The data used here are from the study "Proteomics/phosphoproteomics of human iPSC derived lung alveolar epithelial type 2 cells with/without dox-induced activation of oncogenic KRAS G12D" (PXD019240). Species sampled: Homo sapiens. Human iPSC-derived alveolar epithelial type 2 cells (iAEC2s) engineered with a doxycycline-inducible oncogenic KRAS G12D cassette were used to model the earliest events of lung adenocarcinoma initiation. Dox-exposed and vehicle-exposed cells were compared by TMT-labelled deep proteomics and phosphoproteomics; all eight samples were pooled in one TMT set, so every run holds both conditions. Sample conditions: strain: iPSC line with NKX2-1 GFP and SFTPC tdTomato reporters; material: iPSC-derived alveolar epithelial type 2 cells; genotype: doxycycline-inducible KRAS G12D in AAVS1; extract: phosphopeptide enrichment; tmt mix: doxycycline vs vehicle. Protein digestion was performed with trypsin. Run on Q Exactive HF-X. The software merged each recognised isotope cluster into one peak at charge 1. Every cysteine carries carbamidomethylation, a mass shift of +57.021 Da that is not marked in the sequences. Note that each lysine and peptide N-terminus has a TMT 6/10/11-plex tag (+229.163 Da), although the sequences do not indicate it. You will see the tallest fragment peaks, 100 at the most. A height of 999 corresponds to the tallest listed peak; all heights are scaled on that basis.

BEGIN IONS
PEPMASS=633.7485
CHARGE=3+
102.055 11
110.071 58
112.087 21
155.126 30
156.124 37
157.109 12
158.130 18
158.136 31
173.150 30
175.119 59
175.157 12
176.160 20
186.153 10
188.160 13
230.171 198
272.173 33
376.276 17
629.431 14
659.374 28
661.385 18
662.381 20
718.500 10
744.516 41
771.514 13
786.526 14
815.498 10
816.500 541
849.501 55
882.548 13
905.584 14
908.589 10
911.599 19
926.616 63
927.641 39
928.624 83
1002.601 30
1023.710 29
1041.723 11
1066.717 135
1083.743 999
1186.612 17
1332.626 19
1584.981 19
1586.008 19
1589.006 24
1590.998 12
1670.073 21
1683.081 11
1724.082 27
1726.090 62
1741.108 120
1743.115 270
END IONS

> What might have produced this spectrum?
* GKGDPKKPR: 0.95

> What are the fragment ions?
1083.743 -> y5; 816.500 -> b4; 230.171 -> tag ion; 1066.717 -> y5-NH3; 175.119 -> y1; 272.173 -> y2; 112.087 -> imm R-NH3; 629.431 -> y3; 157.109 -> y1-H2O